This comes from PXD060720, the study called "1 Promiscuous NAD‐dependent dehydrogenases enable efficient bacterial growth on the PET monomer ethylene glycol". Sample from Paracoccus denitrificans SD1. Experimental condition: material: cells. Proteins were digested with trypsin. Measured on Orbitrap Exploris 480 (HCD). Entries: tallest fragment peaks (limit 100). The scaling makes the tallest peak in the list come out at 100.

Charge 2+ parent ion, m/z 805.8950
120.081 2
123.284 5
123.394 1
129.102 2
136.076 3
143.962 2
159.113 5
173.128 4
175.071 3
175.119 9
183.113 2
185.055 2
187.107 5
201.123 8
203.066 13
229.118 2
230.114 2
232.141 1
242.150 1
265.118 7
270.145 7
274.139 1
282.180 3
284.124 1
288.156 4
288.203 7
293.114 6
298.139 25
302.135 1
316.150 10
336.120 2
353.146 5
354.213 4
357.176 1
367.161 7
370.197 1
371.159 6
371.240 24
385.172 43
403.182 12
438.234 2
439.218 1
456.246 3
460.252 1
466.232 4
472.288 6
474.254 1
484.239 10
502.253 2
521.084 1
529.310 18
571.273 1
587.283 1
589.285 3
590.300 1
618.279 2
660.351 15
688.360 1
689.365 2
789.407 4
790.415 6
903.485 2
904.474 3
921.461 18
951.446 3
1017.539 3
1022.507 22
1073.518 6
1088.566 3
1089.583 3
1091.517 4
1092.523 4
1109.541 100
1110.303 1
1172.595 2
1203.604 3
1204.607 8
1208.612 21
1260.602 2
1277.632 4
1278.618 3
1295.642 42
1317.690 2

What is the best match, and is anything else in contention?
DSISVSTNFMGTPVR
Conf.: near certain, 99%

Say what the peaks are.
- y1, 175.119
- y3, 371.240
- y4, 472.288
- y5, 529.310
- y6, 660.351
- y8, 921.461
- y9, 1022.507
- y10, 1109.541
- y11, 1208.612
- y12, 1295.642
- b2, 203.066
- b3, 316.150
- b4, 403.182
- b5, 502.253
- b6, 589.285
- b9, 951.446
- y3-NH3, 354.213
- y7-H2O, 789.407
- y10-NH3, 1092.523
- y12-H2O, 1277.632
- y12-NH3, 1278.618
- b2-H2O, 185.055
- b3-H2O, 298.139
- b4-H2O, 385.172
- b5-H2O, 484.239
- b6-H2O, 571.273
- a2, 175.071
- a3, 288.156
- a5, 474.254
- internal SV-CO, 159.113
- internal SI-CO, 173.128
- internal SI-H2O, 183.113
- internal SV, 187.107
- internal SI, 201.123
- internal SVS, 274.139
- Imm-F, 120.081

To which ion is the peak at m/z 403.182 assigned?
The peak at m/z 403.182 is b4: the first 4 residues (DSIS), charge 1+.

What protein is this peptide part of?
GTPase Der (der, A1B4S0), residues 235 to 249.

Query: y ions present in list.
y1, y3, y4, y5, y6, y8, y9, y10, y11 and y12.